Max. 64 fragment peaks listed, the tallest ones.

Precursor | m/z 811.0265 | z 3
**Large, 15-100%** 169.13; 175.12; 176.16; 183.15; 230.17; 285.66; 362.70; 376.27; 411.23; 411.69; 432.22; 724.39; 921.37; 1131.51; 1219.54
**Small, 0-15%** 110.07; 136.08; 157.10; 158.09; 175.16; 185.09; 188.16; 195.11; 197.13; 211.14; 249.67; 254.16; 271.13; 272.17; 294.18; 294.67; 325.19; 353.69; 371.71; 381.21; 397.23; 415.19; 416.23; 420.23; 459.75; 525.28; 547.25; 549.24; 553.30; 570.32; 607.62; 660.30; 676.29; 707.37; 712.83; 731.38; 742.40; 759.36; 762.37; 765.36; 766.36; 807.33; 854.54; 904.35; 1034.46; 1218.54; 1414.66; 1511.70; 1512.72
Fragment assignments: 175.12 [y1 +R] | 432.22 [y3 +QE] | 547.25 [y4 +D] | 676.29 [y5 +E] | 807.33 [y6 +M] | 921.37 [y7 +N] | 1034.46 [y8 +I] | 1131.51 [y9 +P] | 1218.54 [y10 +S] | 1414.66 [y12 +PV] | 1511.70 [y13 +P] | 158.09 [y1-NH3] | 415.19 [y3-NH3] | 904.35 [y7-NH3] | 570.32 [b3-H3PO4] | 285.66 [b3-H3PO4²⁺] | 411.69 [b5-H3PO4²⁺] | 525.28 [a2] | 294.18 [int PPV] | 325.19 [int PIN] | 381.21 [int PPVS] | 230.17 [whole tag] | 1219.54 [y10 iso1]
Interpretation: (tmt)-S(ph)RDAT(ph)PPVSPINMEDQER (0.80); alternatively (tmt)-SRDAT(ph)PPVS(ph)PINMEDQER (0.10); alternatively (tmt)-S(ph)RDATPPVS(ph)PINMEDQER (0.05)
Protein: Transcription factor JunB (JUNB, P17275); Position in protein: 251-268; Protein's organism: Homo sapiens

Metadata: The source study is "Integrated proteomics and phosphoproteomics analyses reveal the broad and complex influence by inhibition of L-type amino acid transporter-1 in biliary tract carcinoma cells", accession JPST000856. The sample comes from Homo sapiens. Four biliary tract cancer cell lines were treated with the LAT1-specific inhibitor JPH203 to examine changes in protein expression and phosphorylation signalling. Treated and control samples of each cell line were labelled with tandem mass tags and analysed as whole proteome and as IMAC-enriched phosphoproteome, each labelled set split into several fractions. Experimental condition: strain: KKU-100; material: biliary tract cancer cells; extract: IMAC phosphopeptide enrichment. Protease: trypsin. Measured on Q Exactive.